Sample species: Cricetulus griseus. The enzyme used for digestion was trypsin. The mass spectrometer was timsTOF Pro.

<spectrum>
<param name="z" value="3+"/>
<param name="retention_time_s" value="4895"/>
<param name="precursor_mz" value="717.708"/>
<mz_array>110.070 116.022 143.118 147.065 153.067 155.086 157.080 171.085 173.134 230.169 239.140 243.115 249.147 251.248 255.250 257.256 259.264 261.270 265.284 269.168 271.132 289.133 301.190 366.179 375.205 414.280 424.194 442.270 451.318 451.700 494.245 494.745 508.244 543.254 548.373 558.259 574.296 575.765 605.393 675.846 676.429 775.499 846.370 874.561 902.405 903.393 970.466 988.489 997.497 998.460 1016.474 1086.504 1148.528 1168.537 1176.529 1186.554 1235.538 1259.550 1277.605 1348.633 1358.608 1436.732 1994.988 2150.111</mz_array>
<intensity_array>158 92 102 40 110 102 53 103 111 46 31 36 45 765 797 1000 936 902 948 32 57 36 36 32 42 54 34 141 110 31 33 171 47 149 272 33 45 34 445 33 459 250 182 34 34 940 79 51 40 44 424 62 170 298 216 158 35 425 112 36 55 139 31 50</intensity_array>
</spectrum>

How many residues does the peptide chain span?
Number of residues: 14.

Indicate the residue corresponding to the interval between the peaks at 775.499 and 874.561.
A difference of 99.062 is observed; it matches valine (V), residue mass 99.068.

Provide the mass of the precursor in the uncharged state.
M = (m/z − 1.00728) × 3 = 2150.102 Da.

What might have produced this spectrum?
{"[TMTpro]-HC[Carbamidomethyl]EDGIC[Carbamidomethyl]TVVAGPK[TMTpro]": 0.99}

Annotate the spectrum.
y1 (451.318) | y2 (548.373) | y3 (605.393) | y4 (676.429) | y5 (775.499) | y6 (874.561) | b1 (442.270) | b3^2+ (366.179) | b4 (846.370) | b5 (903.393) | b6 (1016.474) | b6-18 (998.460) | b8-18 (1259.550) | b9-18 (1358.608) | a1 (414.280) | Imm-H (110.070)

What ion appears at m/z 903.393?
You are looking at b5 at m/z 903.393, which corresponds to the first 5 residues (HCEDG), charge 1+.